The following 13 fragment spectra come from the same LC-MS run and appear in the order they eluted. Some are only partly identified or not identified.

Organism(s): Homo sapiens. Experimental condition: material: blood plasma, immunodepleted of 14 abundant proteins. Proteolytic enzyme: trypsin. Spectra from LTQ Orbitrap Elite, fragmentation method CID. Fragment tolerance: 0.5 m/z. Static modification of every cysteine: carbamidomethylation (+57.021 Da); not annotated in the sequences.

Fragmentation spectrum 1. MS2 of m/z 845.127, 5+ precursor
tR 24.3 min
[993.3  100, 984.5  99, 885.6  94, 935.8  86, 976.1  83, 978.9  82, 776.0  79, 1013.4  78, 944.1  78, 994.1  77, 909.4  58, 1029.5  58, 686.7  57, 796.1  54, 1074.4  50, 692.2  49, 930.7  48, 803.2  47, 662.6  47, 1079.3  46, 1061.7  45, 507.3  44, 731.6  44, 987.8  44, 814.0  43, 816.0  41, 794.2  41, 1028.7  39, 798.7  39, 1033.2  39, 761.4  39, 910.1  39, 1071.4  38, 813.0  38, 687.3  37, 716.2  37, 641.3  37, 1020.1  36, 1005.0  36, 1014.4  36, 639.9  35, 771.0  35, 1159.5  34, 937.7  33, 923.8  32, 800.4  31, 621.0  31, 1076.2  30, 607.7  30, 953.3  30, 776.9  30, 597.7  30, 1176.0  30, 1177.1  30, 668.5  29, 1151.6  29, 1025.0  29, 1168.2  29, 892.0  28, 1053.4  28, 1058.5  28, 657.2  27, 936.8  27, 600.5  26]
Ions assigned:
639.9: b10 2+
668.5: y5
1013.4: b8
1014.4: b8 isotope
1028.7: y16 2+
1079.3: y17 2+
1176.0: b19 2+
Peptide matches:
1. TLDHDRCDQHTDCYSCTANTNDCHWCNDHCVPR at M+1, 35%
2. TLDHDRCDQHTDCYSCTANTNDCHWCN(+0.98)DHCVPR, 30%
3. TLDHDRCDQHTDCYSCTAN(+0.98)TNDCHWCNDHCVPR, 10%
4. TLDHDRCDQHTDCYSCTANTN(+0.98)DCHWCNDHCVPR, 10%

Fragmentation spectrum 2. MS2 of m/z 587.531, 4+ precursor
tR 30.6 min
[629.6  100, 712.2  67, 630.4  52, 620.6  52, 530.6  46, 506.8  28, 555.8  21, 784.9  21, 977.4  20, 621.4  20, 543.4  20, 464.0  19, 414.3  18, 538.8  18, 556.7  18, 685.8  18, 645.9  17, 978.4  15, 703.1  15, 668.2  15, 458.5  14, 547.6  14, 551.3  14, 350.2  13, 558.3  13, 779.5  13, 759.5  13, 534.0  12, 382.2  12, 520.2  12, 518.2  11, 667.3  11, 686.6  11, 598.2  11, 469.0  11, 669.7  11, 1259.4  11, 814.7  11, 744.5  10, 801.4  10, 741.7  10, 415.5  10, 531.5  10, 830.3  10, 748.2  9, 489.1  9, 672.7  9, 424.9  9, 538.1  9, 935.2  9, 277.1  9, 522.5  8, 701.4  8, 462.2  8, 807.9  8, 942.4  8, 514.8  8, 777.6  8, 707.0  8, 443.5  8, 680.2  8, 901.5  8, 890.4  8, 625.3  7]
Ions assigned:
489.1: b8 2+
506.8: y13 3+
620.6: y11-H2O 2+
629.6: y11 2+
668.2: y6
685.8: y12 2+
701.4: b6
712.2: y18 3+
759.5: y13 2+
830.3: b7
977.4: b8
978.4: b8 isotope
Peptide matches:
1. VNKDDEEFIESNKMHAIN(+0.98)GR, 65%
2. VNKDDEEFIESN(+0.98)KMHAINGR, 30%
Localization is not certain.

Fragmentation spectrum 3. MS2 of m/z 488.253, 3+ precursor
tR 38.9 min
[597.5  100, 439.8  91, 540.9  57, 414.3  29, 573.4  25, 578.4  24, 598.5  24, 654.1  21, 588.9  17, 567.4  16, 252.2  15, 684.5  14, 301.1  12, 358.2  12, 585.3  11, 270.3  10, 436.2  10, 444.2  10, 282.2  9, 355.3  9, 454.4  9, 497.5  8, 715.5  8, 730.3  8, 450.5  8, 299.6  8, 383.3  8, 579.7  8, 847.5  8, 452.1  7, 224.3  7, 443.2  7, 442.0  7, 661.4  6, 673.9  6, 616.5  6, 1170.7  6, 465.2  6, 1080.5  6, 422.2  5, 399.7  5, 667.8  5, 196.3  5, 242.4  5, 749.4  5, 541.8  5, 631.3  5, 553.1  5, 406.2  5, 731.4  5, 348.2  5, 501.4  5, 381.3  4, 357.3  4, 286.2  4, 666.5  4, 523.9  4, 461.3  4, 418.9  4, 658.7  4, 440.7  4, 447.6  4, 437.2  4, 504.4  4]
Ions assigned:
252.2: b2-H2O
270.3: b2
355.3: a3 or y8-H2O 3+
358.2: y5 2+
383.3: b3
439.8: y6 2+
497.5: y7 2+
540.9: y8 2+
567.4: b5-H2O
578.4: y4
585.3: b5
597.5: y9 2+
654.1: y10 2+
715.5: y5
1080.5: y8
Peptide matches:
1. (+27.99)-KIISDYHQQFR, 60%
2. K(+27.99)IISDYHQQFR, 20%
Localization is not certain.

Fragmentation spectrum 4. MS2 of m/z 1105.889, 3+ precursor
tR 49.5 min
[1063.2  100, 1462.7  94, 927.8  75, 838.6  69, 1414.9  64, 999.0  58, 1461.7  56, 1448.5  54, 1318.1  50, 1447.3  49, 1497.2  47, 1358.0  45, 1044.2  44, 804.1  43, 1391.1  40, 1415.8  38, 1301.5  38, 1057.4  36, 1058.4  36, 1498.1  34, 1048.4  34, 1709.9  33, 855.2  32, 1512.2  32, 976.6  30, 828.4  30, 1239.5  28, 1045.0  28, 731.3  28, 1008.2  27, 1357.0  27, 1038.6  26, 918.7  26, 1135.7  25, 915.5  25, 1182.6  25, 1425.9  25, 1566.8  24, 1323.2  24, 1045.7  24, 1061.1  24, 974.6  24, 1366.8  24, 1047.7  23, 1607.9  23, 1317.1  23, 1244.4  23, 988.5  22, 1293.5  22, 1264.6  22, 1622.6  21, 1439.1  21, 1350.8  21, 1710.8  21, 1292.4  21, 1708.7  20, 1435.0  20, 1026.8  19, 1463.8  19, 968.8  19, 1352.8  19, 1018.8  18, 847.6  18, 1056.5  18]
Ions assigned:
828.4: y7
838.6: b7
855.2: y15 2+
915.5: y8
927.8: b16 2+ or y24 3+
974.6: y17-H2O 2+
976.6: b17 2+
1044.2: y27 3+
1047.7: y18 2+
1063.2: y28 3+
1135.7: b10
1239.5: y22 2+
1301.5: b23 2+
1318.1: y23 2+
1350.8: b12
1358.0: b24 2+
1391.1: y24 2+
1414.9: b25 2+
1461.7: y13
1497.2: y26 2+
1512.2: b27 2+
1607.9: b14
1708.7: y15
Peptide matches:
1. KGHVLFRPTVSQQQ(+0.98)SCPTCSTSLLNGHFK, 30%
2. KGHVLFRPTVSQQ(+0.98)QSCPTCSTSLLNGHFK, 25%
3. KGHVLFRPTVSQ(+0.98)QQSCPTCSTSLLNGHFK, 15%
4. KGHVLFRPTVSQQQSCPTCSTSLLN(+0.98)GHFK, 15%
Localization is not certain.

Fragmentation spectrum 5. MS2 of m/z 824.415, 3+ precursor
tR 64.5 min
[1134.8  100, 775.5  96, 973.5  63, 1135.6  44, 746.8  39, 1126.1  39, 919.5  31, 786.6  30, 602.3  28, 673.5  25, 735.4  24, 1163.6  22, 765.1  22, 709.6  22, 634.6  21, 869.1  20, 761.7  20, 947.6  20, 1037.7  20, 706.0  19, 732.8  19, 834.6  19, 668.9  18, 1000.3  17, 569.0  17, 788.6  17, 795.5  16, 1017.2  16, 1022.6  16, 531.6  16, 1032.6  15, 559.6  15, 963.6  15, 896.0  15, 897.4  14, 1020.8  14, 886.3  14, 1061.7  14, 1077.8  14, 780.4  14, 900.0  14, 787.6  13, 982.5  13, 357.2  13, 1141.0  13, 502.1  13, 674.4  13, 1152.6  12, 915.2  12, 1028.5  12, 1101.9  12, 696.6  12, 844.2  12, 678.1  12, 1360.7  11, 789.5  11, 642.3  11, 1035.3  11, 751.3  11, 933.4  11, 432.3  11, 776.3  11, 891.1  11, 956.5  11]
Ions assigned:
432.3: y4
531.6: y9 2+
668.9: y11 2+
673.5: y6
674.4: y6 isotope
706.0: b12 2+
735.4: b6
786.6: y7
787.6: y7 isotope
834.6: b7 or b14-H2O 2+
869.1: y15 2+
891.1: b15-H2O 2+
900.0: b15 2+
947.6: b16-H2O 2+
956.5: b16 2+
963.6: b8
973.5: y17 2+
1020.8: b17 2+
1037.7: y18 2+
1061.7: y9
1101.9: y19 2+
1134.8: b19 2+
Peptide matches:
1. (+27.99)-QLKEHAVEGDCDFQLLKLDGK, 85%
PTMs: formylation on the N-terminus
Elemental formula: C107H171N29O36S
Matched intensity: 38%
Bond coverage: 12 of 20
Residues the ladder does not order: Q1-L2, H5-A6, V7-E8, G9-D10, C11-D12, F13-Q14, L18-D19, G20-K21

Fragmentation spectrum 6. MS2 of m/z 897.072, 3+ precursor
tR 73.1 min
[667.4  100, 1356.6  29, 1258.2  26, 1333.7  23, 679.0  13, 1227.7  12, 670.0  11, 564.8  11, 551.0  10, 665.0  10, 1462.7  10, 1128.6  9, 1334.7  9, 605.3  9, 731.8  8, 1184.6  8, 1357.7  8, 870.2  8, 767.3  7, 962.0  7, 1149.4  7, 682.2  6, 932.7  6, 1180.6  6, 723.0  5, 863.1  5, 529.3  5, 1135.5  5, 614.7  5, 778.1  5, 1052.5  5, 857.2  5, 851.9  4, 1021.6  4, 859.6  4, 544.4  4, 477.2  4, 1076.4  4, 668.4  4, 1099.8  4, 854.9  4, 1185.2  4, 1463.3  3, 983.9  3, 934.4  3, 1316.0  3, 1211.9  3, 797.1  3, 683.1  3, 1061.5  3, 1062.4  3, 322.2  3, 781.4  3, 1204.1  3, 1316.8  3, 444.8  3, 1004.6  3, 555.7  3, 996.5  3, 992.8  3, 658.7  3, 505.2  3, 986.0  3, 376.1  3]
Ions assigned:
322.2: y2
564.8: b9 2+
605.3: b10-H2O 2+
667.4: y11 2+
670.0: b11-H2O 2+
679.0: b11 2+
731.8: y12 2+
767.3: b6
778.1: b13 2+
781.4: y13 2+
863.1: y14 2+
962.0: y16 2+
1021.6: y8
1128.6: b9
1135.5: y9
1184.6: b20 2+
1227.7: b10
1258.2: b21 2+
1333.7: y11
1334.7: y11 isotope
1356.6: b11
1357.7: b11 isotope
1462.7: y12
Peptide matches:
1. HQPQEFPTYVEPTND(-18.01)EICEAFR, 70%
2. HQPQEFPTYVEPTNDE(-18.01)ICEAFR, 15%
Localization is not certain.

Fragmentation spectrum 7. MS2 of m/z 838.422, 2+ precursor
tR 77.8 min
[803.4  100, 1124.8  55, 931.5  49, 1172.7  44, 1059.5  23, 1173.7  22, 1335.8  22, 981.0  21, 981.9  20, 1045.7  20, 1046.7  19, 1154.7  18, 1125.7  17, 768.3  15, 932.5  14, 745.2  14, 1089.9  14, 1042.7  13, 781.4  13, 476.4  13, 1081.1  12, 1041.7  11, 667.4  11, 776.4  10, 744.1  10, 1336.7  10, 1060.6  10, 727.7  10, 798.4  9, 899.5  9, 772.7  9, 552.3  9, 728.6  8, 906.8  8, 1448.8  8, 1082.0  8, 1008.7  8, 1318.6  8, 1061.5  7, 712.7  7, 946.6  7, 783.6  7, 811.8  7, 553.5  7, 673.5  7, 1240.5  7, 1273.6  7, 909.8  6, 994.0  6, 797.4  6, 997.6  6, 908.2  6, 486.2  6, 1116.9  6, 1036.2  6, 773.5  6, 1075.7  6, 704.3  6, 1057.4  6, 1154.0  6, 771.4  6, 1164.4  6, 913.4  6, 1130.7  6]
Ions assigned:
476.4: a4
486.2: b4-H2O
552.3: y4
667.4: y5
768.3: y6
913.4: y7-H2O
931.5: y7
932.5: y7 isotope
1059.5: y8
1060.6: y8 isotope
1124.8: b9
1125.7: b9 isotope
1172.7: y9
1173.7: y9 isotope
1318.6: y10-NH3
1335.8: y10
1448.8: y11
Peptide matches:
1. (+27.99)-KALYLQYTDETFR, 85%
PTMs: formylation on the N-terminus
Elemental formula: C77H114N18O24
Matched intensity: 39%
Bond coverage: 8 of 12
Residues the ladder does not order: K1-A2, E10-R13

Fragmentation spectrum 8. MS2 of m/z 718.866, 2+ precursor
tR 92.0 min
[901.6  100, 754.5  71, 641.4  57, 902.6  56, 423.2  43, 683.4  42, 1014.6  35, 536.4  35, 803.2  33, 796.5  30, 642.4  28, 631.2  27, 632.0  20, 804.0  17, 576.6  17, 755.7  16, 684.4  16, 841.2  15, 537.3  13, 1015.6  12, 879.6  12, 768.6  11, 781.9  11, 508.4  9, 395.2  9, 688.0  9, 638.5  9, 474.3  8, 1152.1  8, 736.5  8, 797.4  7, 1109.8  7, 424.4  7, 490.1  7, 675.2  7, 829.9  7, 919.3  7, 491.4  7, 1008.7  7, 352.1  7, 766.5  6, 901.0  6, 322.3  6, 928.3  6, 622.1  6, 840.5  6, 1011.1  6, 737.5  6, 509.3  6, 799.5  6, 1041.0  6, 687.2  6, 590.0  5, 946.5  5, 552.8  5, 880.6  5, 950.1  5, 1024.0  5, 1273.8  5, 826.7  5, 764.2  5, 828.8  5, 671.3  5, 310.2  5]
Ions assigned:
310.2: y2
395.2: a3
423.2: b3
424.4: b3 isotope
508.4: a4
536.4: b4
537.3: b4 isotope
576.6: y9 2+
641.4: y5
642.4: y5 isotope
683.4: b5
684.4: b5 isotope
736.5: y6-H2O
754.5: y6
755.7: y6 isotope
796.5: b6
797.4: b6 isotope
901.6: y7
902.6: y7 isotope
1014.6: y8
1015.6: y8 isotope
1273.8: b10-NH3
Peptide matches:
1. (+27.99)-EQHLFLPFSYK, 90%
PTMs: formylation on the N-terminus
Elemental formula: C70H97N15O18
Matched intensity: 64%
Bond coverage: 6 of 10
Residues the ladder does not order: E1-Q2, P7-S9, Y10-K11

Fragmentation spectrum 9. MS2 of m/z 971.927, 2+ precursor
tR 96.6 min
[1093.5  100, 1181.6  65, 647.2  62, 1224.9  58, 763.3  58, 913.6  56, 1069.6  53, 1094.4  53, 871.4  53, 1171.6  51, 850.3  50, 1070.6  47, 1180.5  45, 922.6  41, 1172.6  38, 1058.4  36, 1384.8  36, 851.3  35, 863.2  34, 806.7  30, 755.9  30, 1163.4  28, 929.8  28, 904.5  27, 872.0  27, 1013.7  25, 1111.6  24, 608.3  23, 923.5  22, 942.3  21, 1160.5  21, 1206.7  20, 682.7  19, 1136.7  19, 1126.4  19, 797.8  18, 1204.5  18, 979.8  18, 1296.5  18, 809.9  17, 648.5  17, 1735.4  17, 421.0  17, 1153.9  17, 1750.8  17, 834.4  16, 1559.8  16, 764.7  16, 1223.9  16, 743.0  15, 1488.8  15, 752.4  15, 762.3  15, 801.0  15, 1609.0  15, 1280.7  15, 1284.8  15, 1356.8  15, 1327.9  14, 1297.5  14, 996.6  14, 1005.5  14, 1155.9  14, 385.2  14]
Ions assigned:
421.0: a3
647.2: y5
762.3: y6
763.3: b7
850.3: b8
851.3: b8 isotope
1093.5: y9
1094.4: y9 isotope
1163.4: y10-NH3 or b11-H2O
1180.5: y10
1181.6: b11
1296.5: b12
1297.5: b12 isotope
1750.8: b16-H2O or y16-NH3
Peptide matches:
1. (+27.99)-FLCTGGVSPYADPNTCR, 40%

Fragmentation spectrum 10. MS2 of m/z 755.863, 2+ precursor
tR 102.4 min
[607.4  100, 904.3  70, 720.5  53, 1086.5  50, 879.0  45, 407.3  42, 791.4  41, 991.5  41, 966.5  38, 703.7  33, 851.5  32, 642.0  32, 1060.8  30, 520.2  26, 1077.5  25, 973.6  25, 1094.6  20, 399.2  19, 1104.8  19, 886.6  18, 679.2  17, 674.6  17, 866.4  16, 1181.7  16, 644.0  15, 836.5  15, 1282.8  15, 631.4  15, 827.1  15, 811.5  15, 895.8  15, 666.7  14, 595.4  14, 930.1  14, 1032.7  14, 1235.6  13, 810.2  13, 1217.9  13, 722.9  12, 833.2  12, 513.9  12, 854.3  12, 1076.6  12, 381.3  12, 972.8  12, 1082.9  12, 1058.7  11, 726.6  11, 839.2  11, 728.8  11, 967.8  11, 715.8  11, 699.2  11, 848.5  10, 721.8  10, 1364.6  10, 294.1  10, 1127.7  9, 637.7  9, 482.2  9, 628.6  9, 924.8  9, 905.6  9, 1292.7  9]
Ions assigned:
399.2: b4-H2O
407.3: y3
520.2: y4
607.4: y5
642.0: y11 2+
720.5: y6
791.4: b7
851.5: y7
966.5: y8
991.5: b9
1076.6: y9-H2O or a10
1077.5: y9-NH3
1086.5: b10-H2O
1094.6: y9
1181.7: y10
1235.6: b11
1282.8: y11
1364.6: b12
Peptide matches:
1. (+27.99)-VTTSQDMLSIMEK, 90%
PTMs: formylation on the N-terminus
Elemental formula: C62H107N15O24S2
Matched intensity: 45%
Bond coverage: 11 of 12
Residues the ladder does not order: V1-T2

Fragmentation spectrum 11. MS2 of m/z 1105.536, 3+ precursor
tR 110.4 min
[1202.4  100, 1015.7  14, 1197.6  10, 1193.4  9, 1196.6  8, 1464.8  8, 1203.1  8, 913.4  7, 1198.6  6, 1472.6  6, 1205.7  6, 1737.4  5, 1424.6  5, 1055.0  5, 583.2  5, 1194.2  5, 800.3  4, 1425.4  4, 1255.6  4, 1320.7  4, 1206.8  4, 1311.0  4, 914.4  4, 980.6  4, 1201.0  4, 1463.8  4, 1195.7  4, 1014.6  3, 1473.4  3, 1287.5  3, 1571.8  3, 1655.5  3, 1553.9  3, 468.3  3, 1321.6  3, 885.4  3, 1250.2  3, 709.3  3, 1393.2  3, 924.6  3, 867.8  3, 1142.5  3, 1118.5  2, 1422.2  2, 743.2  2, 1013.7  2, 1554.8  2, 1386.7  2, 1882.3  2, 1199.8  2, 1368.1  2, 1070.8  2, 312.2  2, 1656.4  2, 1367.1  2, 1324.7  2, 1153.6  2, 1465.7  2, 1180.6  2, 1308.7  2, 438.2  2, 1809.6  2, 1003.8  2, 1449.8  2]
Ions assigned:
468.3: b4-NH3
867.8: y16 2+
1193.4: y22-H2O 2+ or y22-NH3 2+
1197.6: a11
1202.4: y22 2+
1203.1: b22-H2O 2+
1205.7: y11
1206.8: y11 isotope
1464.8: b27 2+
Peptide matches:
1. CQPVD(-18.01)CGIPESIENGKVEDPESTLFGSVIR, 30%

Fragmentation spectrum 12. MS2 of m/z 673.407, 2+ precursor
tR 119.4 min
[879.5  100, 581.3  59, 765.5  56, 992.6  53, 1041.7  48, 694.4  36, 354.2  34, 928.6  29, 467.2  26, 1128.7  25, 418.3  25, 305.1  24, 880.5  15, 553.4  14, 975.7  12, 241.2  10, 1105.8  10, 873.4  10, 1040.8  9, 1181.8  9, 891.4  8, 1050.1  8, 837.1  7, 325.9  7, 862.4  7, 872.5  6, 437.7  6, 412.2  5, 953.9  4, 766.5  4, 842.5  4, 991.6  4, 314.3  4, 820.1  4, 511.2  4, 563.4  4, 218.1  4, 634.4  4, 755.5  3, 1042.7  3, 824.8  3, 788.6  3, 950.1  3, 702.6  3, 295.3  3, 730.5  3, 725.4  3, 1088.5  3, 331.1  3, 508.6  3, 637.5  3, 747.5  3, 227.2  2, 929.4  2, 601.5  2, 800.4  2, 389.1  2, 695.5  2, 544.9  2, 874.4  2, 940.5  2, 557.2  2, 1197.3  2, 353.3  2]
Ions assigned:
218.1: y2
241.2: b2
305.1: y3
354.2: b3
418.3: y4
467.2: b4
553.4: a5 or y10 2+
581.3: y5
634.4: b6-H2O
694.4: y6
695.5: y6 isotope
765.5: y7
766.5: y7 isotope
862.4: y8-NH3
879.5: y8
880.5: y8 isotope
928.6: b8
975.7: y9-NH3
992.6: y9
1041.7: b9
1042.7: b9 isotope
1105.8: y10
1128.7: b10
1181.8: b11-H2O
Peptide matches:
1. (+27.99)-LVLLNAIYLSAK, 90%
PTMs: formylation on the N-terminus
Elemental formula: C64H108N14O17
Matched intensity: 80%
Bond coverage: 9 of 11
Residues the ladder does not order: L1-V2, A11-K12

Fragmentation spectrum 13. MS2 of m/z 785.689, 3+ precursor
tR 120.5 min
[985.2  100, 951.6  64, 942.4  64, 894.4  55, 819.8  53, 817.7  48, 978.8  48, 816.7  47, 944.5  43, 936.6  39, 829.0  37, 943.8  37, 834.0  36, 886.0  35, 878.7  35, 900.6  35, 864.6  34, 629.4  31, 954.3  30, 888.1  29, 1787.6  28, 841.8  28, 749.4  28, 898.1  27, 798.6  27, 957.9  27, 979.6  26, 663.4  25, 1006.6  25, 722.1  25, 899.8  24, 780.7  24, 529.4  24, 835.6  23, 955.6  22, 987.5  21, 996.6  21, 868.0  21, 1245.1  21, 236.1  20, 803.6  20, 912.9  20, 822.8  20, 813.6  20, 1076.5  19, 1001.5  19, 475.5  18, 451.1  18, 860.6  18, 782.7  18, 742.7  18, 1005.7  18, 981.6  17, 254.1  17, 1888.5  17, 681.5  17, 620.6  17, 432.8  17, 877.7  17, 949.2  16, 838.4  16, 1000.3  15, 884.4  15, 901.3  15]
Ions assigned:
432.8: y7 2+
451.1: b4
663.4: b6-H2O
681.5: b6
749.4: y6-H2O
829.0: y15-H2O 2+
838.4: y15 2+
864.6: y7
886.0: b17-H2O 2+
951.6: y8
987.5: y18-H2O 2+
996.6: y18 2+
1005.7: y9-NH3
Peptide matches:
1. SYLSMVGSCCTSASPTVCFLK, 40%
2. TSSGFSVQWMAGSYSGSWTEAK at M+1, 20%
More than one sequence is compatible with the scan.